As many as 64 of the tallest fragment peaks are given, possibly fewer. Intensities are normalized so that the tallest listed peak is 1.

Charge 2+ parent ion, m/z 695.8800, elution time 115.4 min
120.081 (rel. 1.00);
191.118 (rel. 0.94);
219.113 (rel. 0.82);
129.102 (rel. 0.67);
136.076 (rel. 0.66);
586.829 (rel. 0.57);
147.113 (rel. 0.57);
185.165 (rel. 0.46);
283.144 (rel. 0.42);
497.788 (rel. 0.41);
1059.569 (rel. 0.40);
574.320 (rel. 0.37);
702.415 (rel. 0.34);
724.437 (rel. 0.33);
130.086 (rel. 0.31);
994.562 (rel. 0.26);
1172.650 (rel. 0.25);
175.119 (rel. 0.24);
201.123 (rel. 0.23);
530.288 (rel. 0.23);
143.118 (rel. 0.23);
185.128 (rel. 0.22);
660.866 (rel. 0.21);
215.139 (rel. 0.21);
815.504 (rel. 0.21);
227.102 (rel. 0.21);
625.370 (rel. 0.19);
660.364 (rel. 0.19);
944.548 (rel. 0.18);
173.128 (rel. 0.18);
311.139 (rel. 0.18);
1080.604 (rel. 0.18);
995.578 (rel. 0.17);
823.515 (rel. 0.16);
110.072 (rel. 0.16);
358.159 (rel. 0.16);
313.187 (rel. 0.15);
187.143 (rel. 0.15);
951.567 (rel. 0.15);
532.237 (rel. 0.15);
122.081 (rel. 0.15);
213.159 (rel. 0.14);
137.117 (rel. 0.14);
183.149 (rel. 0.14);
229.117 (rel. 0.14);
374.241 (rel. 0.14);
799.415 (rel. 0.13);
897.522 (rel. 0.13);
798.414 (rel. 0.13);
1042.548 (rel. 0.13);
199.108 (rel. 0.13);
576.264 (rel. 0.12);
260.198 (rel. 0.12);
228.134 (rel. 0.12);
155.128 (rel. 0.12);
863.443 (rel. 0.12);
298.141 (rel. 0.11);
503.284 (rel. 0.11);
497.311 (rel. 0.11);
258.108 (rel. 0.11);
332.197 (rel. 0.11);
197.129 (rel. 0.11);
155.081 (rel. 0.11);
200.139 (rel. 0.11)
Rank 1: AFLDELKAENIK
Chance of being right: 0.99
Modifications: none
Formula: C63H103N15O20
Precursor mass error: -3.5 ppm
Share of listed intensity explained: 54%
Backbone bonds with an ion: 11 of 11
Source protein: Glutamate carboxypeptidase 2 (FOLH1, Q04609)
Taxon: Homo sapiens
Order taken from the database: none
What each peak is:
120.081 (rel. 1.00) = imm(F);
191.118 (rel. 0.94) = a2;
219.113 (rel. 0.82) = b2;
129.102 (rel. 0.67) = y1-H2O;
136.076 (rel. 0.66) = ?;
586.829 (rel. 0.57) = y10++;
147.113 (rel. 0.57) = y1;
185.165 (rel. 0.46) = ?;
283.144 (rel. 0.42) = ?;
497.788 (rel. 0.41) = ?;
1059.569 (rel. 0.40) = y9;
574.320 (rel. 0.37) = y5;
702.415 (rel. 0.34) = y6;
724.437 (rel. 0.33) = ?;
130.086 (rel. 0.31) = y1-NH3;
994.562 (rel. 0.26) = ?;
1172.650 (rel. 0.25) = y10;
175.119 (rel. 0.24) = ?;
201.123 (rel. 0.23) = int. LD-CO;
530.288 (rel. 0.23) = y9++;
143.118 (rel. 0.23) = ?;
185.128 (rel. 0.22) = ?;
660.866 (rel. 0.21) = y11++ isotope;
215.139 (rel. 0.21) = ?;
815.504 (rel. 0.21) = y7;
227.102 (rel. 0.21) = ?;
625.370 (rel. 0.19) = ?;
660.364 (rel. 0.19) = y11++;
944.548 (rel. 0.18) = y8;
173.128 (rel. 0.18) = ?;
311.139 (rel. 0.18) = ?;
1080.604 (rel. 0.18) = ?;
995.578 (rel. 0.17) = ?;
823.515 (rel. 0.16) = ?;
110.072 (rel. 0.16) = ?;
358.159 (rel. 0.16) = int. LDE;
313.187 (rel. 0.15) = ?;
187.143 (rel. 0.15) = ?;
951.567 (rel. 0.15) = ?;
532.237 (rel. 0.15) = ?;
122.081 (rel. 0.15) = ?;
213.159 (rel. 0.14) = ?;
137.117 (rel. 0.14) = ?;
183.149 (rel. 0.14) = ?;
229.117 (rel. 0.14) = int. LD;
374.241 (rel. 0.14) = y3;
799.415 (rel. 0.13) = ?;
897.522 (rel. 0.13) = ?;
798.414 (rel. 0.13) = ?;
1042.548 (rel. 0.13) = y9-NH3;
199.108 (rel. 0.13) = ?;
576.264 (rel. 0.12) = b5;
260.198 (rel. 0.12) = y2;
228.134 (rel. 0.12) = int. NI;
155.128 (rel. 0.12) = ?;
863.443 (rel. 0.12) = ?;
298.141 (rel. 0.11) = ?;
503.284 (rel. 0.11) = y4;
497.311 (rel. 0.11) = ?;
258.108 (rel. 0.11) = ?;
332.197 (rel. 0.11) = b3;
197.129 (rel. 0.11) = ?;
155.081 (rel. 0.11) = ?;
200.139 (rel. 0.11) = int. KA

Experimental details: The sample was sourced from Homo sapiens. The sample: material: prostate tissue, FFPE radical prostatectomy; method: Super-SILAC spike-in standard, Q Exactive; extract: whole cell protein extract, FASP digest, SAX fractionation. Digestion: trypsin. Precursors were fragmented using HCD.